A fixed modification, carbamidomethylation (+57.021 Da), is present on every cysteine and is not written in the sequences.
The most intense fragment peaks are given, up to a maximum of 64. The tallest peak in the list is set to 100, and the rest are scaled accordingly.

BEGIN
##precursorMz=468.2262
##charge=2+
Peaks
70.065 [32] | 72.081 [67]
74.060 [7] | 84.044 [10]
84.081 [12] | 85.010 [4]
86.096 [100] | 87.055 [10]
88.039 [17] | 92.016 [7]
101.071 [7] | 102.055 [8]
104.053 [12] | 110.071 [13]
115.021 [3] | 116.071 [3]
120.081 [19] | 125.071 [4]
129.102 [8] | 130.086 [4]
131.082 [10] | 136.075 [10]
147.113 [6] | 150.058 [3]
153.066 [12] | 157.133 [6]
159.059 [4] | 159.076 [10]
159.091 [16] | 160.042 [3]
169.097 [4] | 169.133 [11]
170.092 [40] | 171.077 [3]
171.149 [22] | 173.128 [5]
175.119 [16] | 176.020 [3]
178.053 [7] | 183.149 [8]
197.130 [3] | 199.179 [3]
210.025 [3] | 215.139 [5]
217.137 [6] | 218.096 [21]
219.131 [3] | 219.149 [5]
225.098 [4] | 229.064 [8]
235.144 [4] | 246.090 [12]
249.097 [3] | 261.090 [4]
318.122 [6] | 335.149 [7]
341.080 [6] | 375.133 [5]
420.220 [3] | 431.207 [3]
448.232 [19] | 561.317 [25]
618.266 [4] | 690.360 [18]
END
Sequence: NMEILCR, high, 98%
Modifications: only the fixed ones
Molecular formula: C37H66N12O12S2
Error: +1.5 ppm
Explained intensity: 39%
Cleavages seen: 5 of 6
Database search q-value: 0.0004
Taxon: Mus musculus
Neutral mass: 934.438 Da
Stretches of unproven order: N1-M2
Peak labels: y_1 = 175.12, y_2 = 335.15, y_3 = 448.23, y_4 = 561.32, y_5 = 690.36, b_2 = 246.09, b_3 = 375.13, y_2-NH3 = 318.12, y_3-NH3 = 431.21, b_2-NH3 = 229.06, a_1 = 87.06, a_2 = 218.10, E-H2O immonium = 84.04, L/I immonium = 86.10, E immonium = 102.06, M immonium = 104.05

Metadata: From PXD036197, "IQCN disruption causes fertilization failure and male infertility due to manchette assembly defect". The sample is from Mus musculus. Digested with trypsin. Recorded on Q Exactive HF. Fragment m/z values are singly charged equivalents where a charge could be assigned, and as recorded otherwise.